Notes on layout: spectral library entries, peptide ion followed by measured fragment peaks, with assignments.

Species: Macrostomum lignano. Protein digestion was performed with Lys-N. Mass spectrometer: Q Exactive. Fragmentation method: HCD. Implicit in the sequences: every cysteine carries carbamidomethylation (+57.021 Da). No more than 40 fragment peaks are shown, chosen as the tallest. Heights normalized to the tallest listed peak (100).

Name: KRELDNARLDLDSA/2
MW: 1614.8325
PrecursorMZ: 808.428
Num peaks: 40
110.072 7
115.087 4
116.071 6
120.081 6
129.103 32
136.076 6
169.134 6
171.113 4
178.054 13
187.108 8
197.129 4
199.108 4
210.026 4
211.378 5
229.119 5 int LD
268.177 8 b(2)-NH3
285.204 7 b(2)
492.273 7 b(8)++
597.816 13 b(10)-NH3++
606.329 62 b(10)++
642.358 42 b(5)
662.874 4 b(11)++
671.882 5
711.873 11 b(12)-NH3++
712.885 7
720.385 100 b(12)++
744.378 7 y(13)++
761.354 6
763.901 5 b(13)++
772.906 22
791.399 6
798.413 5
799.421 22 p-H2O++
799.915 34 p-NH3++
874.438 5
974.492 30 y(9)
1177.492 4
1178.496 5
1202.605 4 y(11)
1331.644 9 y(12)
P(correct): 99%

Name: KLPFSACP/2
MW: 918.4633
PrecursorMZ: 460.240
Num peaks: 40
110.072 3
116.017 9
116.071 100 y(1)
120.081 12 imm. F
129.102 36
133.043 44 imm. C(cam)
136.076 12
148.061 3
187.144 6
197.165 3
215.139 3
217.134 9
224.176 3 b(2)-H2O
229.119 4
232.075 4
242.187 4 b(2)
245.129 11
246.145 4
258.091 8 y(2)-H2O
259.075 6
276.101 10 y(2)
314.150 7 int PFS-H2O
319.107 5 int SAC
332.161 12 int PFS
357.193 2
374.223 4
385.188 14
403.198 22 int PFSA
420.224 8
535.234 4
545.218 4
555.329 6 b(5)-H2O
563.229 11 y(5)-H2O
573.340 4 b(5)
616.382 8 a(6)
626.365 2 b(6)-H2O
627.350 4 b(6)-NH3
644.377 5 b(6)
661.404 3
776.413 6
P(correct): 99%

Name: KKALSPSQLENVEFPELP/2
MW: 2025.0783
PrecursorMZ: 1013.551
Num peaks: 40
116.071 21 y(1)
120.081 12 imm. F
129.103 14
178.054 8
186.124 5 int NV-CO
199.108 17 int PE-CO
209.595 6
214.119 6 int NV
227.103 100 int PE
229.155 34 y(2)
243.134 5 int LE
244.093 5 int EN
244.129 8
245.129 10 int FP
312.192 8
313.151 9 int PSQ
340.187 94 y(3)-H2O
343.162 8 int ENV
374.171 18 int EFP
441.319 7 b(4)
455.251 34 y(4)
459.261 7
487.256 10 int FPEL
528.352 12 b(5)
555.279 6 int PSQLE
598.836 6 b(11)++
602.321 6 y(5)
648.371 7 b(12)++
712.892 15 b(13)++
768.382 5
777.918 5 b(14)-NH3++
786.426 22 b(14)++
899.474 13 b(16)++
953.582 5 b(9)
956.018 8 b(17)++
1082.624 5 b(10)
1196.662 5 b(11)
1295.734 9 b(12)
1424.777 17 b(13)
1571.845 29 b(14)
P(correct): 99%

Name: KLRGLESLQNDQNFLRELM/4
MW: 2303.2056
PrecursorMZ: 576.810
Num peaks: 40
101.072 31 imm. Q
102.056 16 imm. E
104.054 26 imm. M
120.081 100 imm. F
129.103 28
133.032 28
133.086 11
136.076 12
150.059 60 y(1)
159.092 13
166.087 10
173.129 12 int SL-CO
178.054 21
201.124 9 int SL
209.462 13
226.083 14
230.078 12 int ND
392.738 21 b(7)++
435.283 37
440.275 10 b(8)-H2O++
449.280 47 b(8)++
457.794 19
504.797 10 b(9)-NH3++
513.310 35 b(9)++
548.287 27 y(4)
561.819 9 b(10)-NH3++
570.333 14 b(10)++
627.845 30 b(11)++
636.358 11
661.372 58 y(5)
691.875 9 b(12)++
697.436 13 b(6)
748.896 11 b(13)++
766.459 9 b(7)-H2O
784.474 10 b(7)
808.441 37 y(6)
869.558 11 a(8)
897.554 17 b(8)
922.483 37 y(7)
1025.614 9 b(9)
P(correct): 99%

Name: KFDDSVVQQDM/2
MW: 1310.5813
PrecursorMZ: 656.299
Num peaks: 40
101.072 51 imm. Q
104.053 32 imm. M
120.081 25 imm. F
129.103 74
133.032 23
136.076 70
150.059 100 y(1)
197.165 17
214.119 24
219.080 16
227.067 20
228.135 33 int VQ
239.114 17
240.098 37
244.093 27 int QD
257.125 18 int QQ
258.145 17
265.086 71 y(2)
286.176 16 int SVV
327.203 25 int VVQ
338.099 29
354.141 20
355.125 41
371.229 31
372.152 15 int QQD
375.134 49 y(3)-H2O
391.198 20 b(3)
393.143 27 y(3)
399.152 17
503.193 26 y(4)-H2O
506.225 24 b(4)
543.315 24
628.404 17
638.389 19
664.332 22 a(6)
674.316 28 b(6)-H2O
692.327 73 b(6)
763.401 15 a(7)
791.395 47 b(7)
919.454 15 b(8)
P(correct): 99%